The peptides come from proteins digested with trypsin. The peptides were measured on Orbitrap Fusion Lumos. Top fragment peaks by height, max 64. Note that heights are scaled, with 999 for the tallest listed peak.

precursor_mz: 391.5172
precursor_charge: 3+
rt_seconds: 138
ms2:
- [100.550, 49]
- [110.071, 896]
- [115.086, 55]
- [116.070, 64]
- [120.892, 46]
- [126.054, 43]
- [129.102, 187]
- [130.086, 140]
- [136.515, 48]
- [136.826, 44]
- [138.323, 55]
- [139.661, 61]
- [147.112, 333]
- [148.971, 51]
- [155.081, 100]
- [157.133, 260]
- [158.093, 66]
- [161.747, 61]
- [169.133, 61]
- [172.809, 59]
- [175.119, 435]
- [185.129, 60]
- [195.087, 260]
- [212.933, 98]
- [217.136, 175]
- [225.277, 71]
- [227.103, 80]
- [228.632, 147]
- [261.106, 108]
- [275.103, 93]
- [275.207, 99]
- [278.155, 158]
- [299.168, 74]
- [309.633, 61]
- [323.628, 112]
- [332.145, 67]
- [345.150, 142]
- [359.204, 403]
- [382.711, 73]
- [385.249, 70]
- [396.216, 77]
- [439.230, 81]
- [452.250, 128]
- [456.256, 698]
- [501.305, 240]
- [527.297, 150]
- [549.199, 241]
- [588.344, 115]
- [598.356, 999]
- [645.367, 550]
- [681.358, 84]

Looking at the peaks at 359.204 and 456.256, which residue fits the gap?
Peak-to-peak difference 97.052; matches proline (P), residue mass 97.053.

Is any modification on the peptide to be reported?
Yes. Modification entry: carbamidomethylation on C2.

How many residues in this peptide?
A total of 11 residues.

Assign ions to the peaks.
y1 +R: 175.119
y3 +PS: 359.204
y4 +P: 456.256
y4^2+: 228.632
y5 +A: 527.297
b5: 549.199
b5^2+: 275.103
b6^2+ +P: 323.628
y1-NH3: 158.093
y4-NH3: 439.230
internal HHG: 332.145
Imm-H: 110.071

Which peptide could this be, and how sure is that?
GC[Carbamidomethyl]HHGPAPPSR
Confidence: very strong, 99%

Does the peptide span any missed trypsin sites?
No.